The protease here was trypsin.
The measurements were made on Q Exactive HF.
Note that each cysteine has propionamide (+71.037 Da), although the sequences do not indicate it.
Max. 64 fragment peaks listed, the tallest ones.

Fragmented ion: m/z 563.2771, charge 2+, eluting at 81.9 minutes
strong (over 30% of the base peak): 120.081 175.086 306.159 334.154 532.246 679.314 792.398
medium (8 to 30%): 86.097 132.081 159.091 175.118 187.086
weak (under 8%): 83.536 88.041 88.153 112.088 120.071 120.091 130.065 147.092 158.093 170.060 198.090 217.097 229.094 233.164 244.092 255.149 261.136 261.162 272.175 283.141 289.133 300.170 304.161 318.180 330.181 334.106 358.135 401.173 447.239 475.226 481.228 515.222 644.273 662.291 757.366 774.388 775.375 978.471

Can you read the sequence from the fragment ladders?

The precursor at m/z 563.2771 with charge 2+ has a neutral mass of 1124.540 Da.

The y ions, taken from the C-terminus, build up from water plus a proton (19.018):
y1 175.118: +156.100 = R
y2 304.161: +129.043 = E
y4 475.226: +171.065 = a gap, perhaps G + N
y5 532.246: +57.020 = G
y6 679.314: +147.068 = F
y7 792.398: +113.084 = L/I
y8 978.471: +186.073 = W
Remaining mass between the last y ion and MH+: 147.08 = F

Reading the b ions from the N-terminus, with a proton (1.007) as the start:
b2 334.154: +333.147 = a gap, perhaps F + W
b3 447.239: +113.085 = L/I

From these steps alone: FWLFG[171.065 Da]ER. Leu and Ile weigh the same, so both are written L.

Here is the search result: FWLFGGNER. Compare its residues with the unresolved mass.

171.065 Da is GN, whose residues add up to 171.064.
Whole peptide: calculated 1124.540 Da, measured 1124.540.

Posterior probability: 0.99
Peak assignments:
y1	175.118
y2	304.161
y4	475.226
y5	532.246
y6	679.314
y7	792.398
y8	978.471
b2	334.154
b3	447.239
y1-17	158.093
y3-17	401.173
y5-17	515.222
y6-17	662.291
y7-18	774.388
y7-17	775.375
y8-17(2+)	481.228
a2	306.159
internal GGN	229.094
internal NE	244.092
internal WL-28	272.175
internal WL	300.170
internal LFG	318.180
internal GGNE	358.135
imm. L/I	86.097
imm. R-17	112.088
imm. F	120.081
imm. W	159.091